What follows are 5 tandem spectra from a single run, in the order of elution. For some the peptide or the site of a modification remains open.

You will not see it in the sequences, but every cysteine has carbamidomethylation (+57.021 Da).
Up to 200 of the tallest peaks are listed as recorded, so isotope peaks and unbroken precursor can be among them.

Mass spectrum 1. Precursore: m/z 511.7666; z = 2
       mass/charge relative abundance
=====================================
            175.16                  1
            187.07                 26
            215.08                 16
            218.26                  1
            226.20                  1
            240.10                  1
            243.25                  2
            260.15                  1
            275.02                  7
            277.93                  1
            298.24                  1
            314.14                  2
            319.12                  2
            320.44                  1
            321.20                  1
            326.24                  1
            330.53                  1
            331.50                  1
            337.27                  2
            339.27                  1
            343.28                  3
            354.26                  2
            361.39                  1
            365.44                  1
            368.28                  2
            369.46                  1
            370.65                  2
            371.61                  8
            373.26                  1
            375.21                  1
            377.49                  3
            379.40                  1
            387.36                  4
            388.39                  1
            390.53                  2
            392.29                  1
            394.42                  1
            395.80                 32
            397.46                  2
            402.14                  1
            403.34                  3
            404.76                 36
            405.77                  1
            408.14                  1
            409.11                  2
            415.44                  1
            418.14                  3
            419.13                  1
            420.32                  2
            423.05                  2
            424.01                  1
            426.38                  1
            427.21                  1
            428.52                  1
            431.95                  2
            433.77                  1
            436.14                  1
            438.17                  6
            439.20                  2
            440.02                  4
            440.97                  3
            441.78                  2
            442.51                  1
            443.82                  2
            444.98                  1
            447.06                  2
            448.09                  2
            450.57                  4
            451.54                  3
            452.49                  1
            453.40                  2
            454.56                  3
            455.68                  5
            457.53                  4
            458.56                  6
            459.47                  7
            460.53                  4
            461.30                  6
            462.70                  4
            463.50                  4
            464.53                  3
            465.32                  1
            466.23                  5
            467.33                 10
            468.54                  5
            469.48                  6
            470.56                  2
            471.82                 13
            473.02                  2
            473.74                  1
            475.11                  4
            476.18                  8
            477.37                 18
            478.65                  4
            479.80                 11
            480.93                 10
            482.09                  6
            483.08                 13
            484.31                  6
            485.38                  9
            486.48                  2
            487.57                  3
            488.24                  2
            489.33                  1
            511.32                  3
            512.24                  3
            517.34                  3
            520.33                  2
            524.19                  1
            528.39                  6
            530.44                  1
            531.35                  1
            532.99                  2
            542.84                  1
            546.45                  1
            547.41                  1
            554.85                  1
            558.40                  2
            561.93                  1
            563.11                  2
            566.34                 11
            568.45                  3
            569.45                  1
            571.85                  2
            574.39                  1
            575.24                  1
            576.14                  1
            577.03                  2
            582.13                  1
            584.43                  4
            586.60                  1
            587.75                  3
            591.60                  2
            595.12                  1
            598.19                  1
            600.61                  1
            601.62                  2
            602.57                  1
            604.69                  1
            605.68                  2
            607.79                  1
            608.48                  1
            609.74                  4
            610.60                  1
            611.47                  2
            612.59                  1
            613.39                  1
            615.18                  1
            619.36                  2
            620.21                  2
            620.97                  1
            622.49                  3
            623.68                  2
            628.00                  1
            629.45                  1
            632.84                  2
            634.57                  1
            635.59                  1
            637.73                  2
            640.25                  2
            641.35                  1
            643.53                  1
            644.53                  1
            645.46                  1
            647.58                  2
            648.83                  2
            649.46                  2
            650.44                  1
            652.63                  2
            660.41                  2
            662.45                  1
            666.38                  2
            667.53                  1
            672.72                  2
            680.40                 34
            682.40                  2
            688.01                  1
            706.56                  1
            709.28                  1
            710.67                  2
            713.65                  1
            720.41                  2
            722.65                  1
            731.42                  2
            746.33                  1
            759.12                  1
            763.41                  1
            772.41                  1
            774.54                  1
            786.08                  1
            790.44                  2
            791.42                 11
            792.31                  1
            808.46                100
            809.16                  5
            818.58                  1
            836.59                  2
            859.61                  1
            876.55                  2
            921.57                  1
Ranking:
1. TIQNAGYGAK (fairly high, 95%)
Elemental formula: C44H71N13O15; Precursor error: -0.6 ppm; Cleavages seen: 5 of 9
Ion assignments:
ion	m/z
y8	808.46
y8^2	404.76
y7	680.40
a2	187.07
y5-18	477.37
b2	215.08
y8-17	791.42
y6	566.34
y4	438.17
b5	528.39
b3	343.28
b7-17	731.42
y8-17+i	792.31

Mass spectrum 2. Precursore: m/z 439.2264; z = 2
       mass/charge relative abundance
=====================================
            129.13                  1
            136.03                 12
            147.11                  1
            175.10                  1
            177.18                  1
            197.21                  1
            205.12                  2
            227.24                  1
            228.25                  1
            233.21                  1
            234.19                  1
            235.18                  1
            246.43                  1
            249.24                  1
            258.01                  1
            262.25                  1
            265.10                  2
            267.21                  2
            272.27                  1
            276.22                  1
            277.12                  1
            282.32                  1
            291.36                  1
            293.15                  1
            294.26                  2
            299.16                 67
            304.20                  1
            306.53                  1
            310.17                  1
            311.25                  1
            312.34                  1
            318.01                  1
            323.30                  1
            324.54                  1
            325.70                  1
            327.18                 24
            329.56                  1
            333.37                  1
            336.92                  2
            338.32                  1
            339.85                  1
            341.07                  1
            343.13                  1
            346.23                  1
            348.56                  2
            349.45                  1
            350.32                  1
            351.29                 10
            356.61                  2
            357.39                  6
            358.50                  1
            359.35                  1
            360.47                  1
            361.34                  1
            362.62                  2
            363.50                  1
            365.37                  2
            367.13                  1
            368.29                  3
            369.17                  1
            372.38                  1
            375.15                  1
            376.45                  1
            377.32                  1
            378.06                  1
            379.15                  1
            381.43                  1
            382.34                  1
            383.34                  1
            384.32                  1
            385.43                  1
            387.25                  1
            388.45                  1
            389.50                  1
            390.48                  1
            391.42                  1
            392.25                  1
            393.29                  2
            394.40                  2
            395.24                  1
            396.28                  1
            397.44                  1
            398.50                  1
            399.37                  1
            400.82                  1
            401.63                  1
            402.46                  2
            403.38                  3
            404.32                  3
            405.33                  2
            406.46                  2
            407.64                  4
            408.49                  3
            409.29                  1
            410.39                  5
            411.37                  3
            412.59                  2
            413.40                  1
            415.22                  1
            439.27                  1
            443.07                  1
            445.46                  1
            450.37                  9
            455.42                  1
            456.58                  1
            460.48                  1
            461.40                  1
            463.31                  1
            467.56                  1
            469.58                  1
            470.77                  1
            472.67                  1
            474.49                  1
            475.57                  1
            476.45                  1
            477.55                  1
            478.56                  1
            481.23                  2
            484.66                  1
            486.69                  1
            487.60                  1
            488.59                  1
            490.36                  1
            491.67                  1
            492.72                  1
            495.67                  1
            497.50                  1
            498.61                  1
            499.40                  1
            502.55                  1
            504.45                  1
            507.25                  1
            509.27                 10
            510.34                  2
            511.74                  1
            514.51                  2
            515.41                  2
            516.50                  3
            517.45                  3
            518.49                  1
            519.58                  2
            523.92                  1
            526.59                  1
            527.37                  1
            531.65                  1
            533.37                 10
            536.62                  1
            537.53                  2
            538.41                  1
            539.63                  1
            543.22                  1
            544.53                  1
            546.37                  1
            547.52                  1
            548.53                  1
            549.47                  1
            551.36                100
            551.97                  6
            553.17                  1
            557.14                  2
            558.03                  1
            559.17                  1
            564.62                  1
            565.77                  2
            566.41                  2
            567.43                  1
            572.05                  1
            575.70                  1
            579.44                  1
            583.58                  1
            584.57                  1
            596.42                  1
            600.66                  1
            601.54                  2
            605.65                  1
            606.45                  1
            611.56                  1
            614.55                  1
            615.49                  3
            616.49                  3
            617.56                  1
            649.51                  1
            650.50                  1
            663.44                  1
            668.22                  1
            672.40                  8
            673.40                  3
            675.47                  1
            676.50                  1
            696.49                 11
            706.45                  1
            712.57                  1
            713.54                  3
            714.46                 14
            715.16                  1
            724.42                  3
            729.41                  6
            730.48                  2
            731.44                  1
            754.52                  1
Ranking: no confident match

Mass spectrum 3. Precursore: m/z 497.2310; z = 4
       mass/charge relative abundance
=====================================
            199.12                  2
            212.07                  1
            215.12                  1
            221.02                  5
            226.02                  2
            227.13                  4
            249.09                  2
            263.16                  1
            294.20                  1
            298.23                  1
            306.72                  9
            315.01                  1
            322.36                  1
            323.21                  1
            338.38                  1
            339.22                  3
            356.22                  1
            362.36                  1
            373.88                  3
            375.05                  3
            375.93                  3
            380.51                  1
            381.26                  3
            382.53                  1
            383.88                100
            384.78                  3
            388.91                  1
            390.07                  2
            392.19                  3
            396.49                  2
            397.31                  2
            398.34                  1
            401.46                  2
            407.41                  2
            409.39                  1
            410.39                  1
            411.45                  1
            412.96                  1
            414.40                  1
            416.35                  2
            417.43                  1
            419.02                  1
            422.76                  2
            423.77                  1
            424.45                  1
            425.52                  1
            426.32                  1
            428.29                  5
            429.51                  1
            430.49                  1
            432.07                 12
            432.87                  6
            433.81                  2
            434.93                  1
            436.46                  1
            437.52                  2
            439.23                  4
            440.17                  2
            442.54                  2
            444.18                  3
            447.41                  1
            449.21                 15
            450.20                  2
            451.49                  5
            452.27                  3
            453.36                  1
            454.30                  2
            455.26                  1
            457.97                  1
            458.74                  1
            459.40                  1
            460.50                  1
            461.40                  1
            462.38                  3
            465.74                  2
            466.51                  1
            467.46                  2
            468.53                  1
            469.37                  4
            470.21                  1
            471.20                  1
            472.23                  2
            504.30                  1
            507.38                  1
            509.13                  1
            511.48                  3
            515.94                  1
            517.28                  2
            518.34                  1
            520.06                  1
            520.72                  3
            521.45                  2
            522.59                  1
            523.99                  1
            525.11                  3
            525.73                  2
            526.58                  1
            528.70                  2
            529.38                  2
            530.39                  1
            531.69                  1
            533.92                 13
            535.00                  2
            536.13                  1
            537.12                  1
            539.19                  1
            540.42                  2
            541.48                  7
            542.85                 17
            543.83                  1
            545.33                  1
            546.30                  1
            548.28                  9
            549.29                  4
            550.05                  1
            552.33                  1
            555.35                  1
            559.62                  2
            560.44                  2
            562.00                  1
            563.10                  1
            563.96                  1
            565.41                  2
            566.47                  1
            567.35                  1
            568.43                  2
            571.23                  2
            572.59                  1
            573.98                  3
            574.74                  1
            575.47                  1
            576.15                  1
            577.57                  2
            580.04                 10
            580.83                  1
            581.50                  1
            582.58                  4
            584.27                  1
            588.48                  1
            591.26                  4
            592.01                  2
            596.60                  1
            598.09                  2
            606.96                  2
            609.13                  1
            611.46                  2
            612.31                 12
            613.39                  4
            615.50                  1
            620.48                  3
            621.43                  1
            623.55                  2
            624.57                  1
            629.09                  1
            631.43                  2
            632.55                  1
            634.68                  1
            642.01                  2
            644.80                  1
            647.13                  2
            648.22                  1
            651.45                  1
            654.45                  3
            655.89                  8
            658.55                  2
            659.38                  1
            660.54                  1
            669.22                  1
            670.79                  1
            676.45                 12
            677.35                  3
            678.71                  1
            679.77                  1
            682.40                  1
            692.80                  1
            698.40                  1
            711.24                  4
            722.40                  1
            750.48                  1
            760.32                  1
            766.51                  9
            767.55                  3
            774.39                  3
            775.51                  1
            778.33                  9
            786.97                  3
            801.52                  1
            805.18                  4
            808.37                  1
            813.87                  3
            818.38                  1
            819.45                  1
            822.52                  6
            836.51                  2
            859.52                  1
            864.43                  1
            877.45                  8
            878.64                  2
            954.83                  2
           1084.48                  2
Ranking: no peptide assigned

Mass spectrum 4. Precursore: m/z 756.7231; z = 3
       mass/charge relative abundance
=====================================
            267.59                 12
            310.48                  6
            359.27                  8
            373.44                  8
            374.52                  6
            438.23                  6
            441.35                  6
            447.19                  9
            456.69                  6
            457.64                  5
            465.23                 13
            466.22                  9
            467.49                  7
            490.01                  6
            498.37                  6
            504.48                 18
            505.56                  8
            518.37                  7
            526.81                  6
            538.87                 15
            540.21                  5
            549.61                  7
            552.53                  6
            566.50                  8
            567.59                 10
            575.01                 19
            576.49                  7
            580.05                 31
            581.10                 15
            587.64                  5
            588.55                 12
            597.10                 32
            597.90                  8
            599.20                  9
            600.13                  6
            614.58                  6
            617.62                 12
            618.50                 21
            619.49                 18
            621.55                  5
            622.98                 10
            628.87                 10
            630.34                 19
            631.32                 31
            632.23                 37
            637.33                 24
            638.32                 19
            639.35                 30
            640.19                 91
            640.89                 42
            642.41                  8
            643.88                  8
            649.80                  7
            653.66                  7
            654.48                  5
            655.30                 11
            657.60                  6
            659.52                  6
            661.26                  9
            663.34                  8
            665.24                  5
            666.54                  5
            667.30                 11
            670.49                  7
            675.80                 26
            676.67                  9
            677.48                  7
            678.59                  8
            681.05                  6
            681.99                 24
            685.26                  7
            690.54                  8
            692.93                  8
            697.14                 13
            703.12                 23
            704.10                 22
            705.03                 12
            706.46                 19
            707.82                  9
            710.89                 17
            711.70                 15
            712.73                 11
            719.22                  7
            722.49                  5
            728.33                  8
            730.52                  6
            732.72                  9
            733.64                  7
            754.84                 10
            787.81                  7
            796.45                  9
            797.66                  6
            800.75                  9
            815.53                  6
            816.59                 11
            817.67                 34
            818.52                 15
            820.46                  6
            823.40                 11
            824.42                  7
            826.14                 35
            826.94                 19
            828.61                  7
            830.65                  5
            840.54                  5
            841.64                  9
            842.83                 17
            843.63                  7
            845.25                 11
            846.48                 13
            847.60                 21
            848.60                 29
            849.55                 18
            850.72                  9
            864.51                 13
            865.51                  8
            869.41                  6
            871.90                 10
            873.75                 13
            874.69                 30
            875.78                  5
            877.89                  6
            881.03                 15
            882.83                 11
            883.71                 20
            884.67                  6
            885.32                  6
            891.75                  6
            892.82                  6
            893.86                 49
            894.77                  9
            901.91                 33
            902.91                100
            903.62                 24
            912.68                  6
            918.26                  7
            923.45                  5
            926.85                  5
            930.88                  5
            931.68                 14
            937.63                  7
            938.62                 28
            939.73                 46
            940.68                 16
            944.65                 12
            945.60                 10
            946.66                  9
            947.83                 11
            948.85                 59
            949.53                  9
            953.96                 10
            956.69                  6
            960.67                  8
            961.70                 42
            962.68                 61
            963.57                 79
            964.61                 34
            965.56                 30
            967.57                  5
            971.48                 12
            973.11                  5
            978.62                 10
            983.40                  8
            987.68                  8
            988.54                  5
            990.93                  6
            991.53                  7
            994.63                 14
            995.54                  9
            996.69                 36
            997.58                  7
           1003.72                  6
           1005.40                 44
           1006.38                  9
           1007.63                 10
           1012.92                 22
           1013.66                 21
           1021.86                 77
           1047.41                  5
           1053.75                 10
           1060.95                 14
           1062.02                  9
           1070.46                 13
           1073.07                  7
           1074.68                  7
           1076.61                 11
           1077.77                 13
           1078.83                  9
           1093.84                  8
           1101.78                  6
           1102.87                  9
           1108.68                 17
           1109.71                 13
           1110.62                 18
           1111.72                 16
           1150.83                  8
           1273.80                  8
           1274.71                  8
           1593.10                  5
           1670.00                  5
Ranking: unknown

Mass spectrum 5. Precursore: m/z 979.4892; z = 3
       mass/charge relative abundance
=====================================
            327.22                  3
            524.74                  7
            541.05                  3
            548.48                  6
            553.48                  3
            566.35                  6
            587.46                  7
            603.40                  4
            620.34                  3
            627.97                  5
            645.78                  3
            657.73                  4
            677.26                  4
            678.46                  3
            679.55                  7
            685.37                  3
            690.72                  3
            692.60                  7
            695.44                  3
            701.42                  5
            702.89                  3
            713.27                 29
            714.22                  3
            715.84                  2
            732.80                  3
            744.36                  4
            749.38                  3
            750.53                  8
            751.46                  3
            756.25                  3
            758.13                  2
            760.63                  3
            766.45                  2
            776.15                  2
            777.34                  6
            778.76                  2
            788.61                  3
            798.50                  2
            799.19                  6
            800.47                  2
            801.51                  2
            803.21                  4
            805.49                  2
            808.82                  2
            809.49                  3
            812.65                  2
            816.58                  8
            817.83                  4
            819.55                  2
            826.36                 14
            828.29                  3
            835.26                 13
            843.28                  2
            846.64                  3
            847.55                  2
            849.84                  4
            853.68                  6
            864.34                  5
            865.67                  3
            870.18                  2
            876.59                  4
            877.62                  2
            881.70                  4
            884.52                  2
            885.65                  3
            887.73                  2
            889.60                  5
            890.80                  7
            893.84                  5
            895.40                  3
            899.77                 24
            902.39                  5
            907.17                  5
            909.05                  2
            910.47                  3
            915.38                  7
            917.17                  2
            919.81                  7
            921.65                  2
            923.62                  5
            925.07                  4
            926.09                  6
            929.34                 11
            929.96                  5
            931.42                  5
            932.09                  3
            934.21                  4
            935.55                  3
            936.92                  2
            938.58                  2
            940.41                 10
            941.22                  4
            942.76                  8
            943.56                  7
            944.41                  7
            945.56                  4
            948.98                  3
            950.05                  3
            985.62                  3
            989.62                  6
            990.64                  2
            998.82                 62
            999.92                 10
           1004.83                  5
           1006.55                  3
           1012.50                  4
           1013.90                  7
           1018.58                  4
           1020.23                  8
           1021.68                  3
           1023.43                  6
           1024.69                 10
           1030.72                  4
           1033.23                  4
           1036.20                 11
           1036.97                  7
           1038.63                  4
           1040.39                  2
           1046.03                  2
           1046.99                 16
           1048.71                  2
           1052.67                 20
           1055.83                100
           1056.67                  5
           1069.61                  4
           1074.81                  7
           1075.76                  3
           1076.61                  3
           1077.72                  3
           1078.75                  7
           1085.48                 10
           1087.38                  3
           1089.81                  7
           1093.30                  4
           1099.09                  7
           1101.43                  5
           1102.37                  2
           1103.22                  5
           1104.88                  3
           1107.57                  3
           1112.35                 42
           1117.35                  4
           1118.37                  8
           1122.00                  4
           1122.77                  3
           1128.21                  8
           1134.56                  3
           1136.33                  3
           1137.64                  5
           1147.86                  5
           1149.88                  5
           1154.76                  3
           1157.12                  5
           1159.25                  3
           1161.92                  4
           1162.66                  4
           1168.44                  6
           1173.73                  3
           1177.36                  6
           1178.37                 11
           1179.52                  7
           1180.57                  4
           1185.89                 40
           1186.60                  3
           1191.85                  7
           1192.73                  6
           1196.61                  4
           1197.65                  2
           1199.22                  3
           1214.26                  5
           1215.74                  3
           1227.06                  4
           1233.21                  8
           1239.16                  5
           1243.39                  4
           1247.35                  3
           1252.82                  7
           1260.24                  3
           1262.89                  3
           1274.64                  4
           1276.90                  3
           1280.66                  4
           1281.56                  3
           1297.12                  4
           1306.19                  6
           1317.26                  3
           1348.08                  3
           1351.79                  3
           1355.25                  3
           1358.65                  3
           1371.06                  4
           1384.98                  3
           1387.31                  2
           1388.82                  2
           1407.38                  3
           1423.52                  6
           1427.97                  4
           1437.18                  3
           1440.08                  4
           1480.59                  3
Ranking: unassigned

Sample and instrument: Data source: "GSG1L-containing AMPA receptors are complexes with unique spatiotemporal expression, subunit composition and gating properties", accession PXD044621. The analysed material came from Rattus norvegicus. Affinity purification from solubilized rat brain membranes; SDS-PAGE, silver stain, lanes cut in two, in-gel trypsin digestion; nano-LC C18 reversed phase, Orbitrap Elite, positive ESI, CID top-10 data-dependent acquisition. Sample conditions: material: brain membranes; extract: affinity purified protein complexes, in-gel tryptic digest. Proteins were subjected to digestion with trypsin. The instrument used was LTQ Orbitrap Elite. Fragment tolerance: 0.5 m/z.